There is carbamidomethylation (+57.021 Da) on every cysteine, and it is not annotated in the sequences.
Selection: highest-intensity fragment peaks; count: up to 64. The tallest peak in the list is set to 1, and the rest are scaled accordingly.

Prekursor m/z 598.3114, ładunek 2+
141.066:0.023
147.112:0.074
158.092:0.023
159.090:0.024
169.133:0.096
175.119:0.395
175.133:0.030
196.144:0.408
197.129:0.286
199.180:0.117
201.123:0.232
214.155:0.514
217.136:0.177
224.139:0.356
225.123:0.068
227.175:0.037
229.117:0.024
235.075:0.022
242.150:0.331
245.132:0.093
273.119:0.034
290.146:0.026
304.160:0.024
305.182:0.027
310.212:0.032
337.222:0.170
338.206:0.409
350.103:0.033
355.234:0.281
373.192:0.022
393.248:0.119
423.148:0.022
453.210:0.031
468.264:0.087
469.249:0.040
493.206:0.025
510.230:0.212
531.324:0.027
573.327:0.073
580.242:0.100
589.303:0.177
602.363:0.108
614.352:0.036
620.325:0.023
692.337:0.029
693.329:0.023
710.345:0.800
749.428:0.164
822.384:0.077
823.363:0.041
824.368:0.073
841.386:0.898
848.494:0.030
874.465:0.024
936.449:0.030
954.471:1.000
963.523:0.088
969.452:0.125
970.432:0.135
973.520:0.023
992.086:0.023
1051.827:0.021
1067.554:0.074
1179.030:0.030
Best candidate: QLLMISGYDR
Est. probability: 99%
Alternative assignments: nothing close
PTMs: none | Formula: C52H86N14O16S | Calculated mass: 1194.6067 Da | Precursor mass error: +1.3 ppm | Matched intensity: 73% | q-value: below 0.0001 | Protein match: Aspartate--tRNA(Asp/Asn) ligase (aspS, Q6MI59) | Protein positions: 244-253 | Species: Bdellovibrio bacteriovorus | Stretches of unproven order: I5-S6
Assigned peaks:
  175.119 y1
  290.146 y2
  453.210 y3
  510.230 y4
  710.345 y6
  841.386 y7
  954.471 y8
  1067.554 y9
  242.150 b2
  355.234 b3
  158.092 y1-NH3
  273.119 y2-NH3
  493.206 y4-NH3
  692.337 y6-H2O
  224.139 b2-H2O
  225.123 b2-NH3
  337.222 b3-H2O
  338.206 b3-NH3
  468.264 b4-H2O
  469.249 b4-NH3
  214.155 a2
  589.303 prec-H2O 2+
  199.180 LL-CO internal
  201.123 IS internal
  217.136 LM-CO internal
  227.175 LL internal
  245.132 LM internal
  423.148 SGYD internal

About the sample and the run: Enzyme: trypsin. Fragmentation | HCD.